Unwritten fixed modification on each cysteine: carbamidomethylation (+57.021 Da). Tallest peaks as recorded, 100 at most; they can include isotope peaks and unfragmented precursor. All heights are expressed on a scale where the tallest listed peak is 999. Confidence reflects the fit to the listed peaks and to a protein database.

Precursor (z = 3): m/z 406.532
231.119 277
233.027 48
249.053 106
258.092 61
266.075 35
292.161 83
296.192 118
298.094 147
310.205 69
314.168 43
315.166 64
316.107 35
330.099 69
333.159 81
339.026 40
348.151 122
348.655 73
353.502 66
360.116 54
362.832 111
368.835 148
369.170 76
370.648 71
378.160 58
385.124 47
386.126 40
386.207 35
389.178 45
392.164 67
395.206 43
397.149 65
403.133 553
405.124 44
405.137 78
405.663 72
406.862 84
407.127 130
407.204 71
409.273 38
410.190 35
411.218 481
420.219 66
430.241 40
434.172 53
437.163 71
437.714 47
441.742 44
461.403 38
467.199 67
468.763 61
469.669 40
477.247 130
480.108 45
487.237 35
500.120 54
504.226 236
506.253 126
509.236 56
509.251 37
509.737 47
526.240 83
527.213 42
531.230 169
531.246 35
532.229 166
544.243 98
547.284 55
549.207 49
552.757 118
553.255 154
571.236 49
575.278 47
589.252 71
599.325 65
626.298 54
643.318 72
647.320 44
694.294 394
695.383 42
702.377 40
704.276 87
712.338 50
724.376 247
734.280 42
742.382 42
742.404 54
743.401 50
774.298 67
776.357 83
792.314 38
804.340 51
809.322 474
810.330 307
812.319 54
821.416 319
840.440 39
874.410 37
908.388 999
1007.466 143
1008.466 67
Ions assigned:
y2: 266.075
y3: 403.133
y4: 531.230
y5: 694.294
y6: 809.322
y7: 908.388
y8: 1007.466
y8^2: 504.226
y9^2: 552.757
b3: 310.205
b4: 409.273
y3-18: 385.124
y9-17^2: 544.243
int(VVD): 314.168
int(YKHC): 589.252
int(PVVDYK): 702.377
y9^2 M+1: 553.255
y6 M+1: 810.330
y8 M+1: 1008.466
Top hit: LPVVDYKHCS (very strong)
Chemical formula: C54H84N14O16S; Cleavages seen: 8 of 9; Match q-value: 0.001; Protein: Chymotrypsin-like elastase family member 3A (CELA3A, P09093); Cleavage: one end was not made by the enzyme

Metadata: Cleavage enzyme: trypsin.